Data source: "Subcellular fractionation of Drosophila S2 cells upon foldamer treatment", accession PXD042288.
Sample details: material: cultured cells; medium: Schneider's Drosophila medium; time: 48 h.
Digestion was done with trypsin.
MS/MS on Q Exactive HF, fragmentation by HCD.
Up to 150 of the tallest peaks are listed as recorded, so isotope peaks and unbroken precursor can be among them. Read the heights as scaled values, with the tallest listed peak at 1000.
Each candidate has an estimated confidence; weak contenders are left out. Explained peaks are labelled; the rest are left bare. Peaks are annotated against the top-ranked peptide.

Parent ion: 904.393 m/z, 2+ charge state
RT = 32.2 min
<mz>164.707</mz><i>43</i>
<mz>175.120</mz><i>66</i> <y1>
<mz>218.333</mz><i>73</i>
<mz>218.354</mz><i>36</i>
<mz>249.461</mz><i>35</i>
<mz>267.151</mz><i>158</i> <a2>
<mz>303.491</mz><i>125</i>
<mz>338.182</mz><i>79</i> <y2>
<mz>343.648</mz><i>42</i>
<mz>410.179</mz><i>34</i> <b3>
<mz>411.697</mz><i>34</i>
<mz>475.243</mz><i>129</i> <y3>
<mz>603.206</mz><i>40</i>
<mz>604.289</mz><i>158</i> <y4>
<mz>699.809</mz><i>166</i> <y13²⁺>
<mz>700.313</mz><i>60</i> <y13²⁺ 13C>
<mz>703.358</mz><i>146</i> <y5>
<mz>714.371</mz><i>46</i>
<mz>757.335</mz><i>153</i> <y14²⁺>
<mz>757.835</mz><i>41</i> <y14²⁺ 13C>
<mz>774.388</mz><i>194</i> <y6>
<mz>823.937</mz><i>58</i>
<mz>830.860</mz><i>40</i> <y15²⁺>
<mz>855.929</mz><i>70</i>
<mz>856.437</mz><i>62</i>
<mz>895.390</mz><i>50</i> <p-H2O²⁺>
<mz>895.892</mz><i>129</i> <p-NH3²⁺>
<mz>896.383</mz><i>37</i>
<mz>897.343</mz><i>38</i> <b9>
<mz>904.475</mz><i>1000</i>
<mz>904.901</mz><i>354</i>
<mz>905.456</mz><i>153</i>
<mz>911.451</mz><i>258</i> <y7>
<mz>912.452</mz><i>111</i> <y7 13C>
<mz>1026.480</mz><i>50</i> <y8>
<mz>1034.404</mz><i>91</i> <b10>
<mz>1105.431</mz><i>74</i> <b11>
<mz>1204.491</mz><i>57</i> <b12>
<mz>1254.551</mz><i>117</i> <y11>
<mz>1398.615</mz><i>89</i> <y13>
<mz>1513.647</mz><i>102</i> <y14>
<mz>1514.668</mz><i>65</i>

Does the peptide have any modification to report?
Negative.

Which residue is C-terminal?
Residue: arginine (R).

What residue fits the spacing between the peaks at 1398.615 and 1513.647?
Gap of 115.032 observed, consistent with residue mass 115.027 for aspartate (D).

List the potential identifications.
FFDGSGGNDHAVEHYR
ID confidence: almost certain, 99%

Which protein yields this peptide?
Ubiquitin carboxyl-terminal hydrolase (Usp5, Q9VZU7), residues 228 to 243.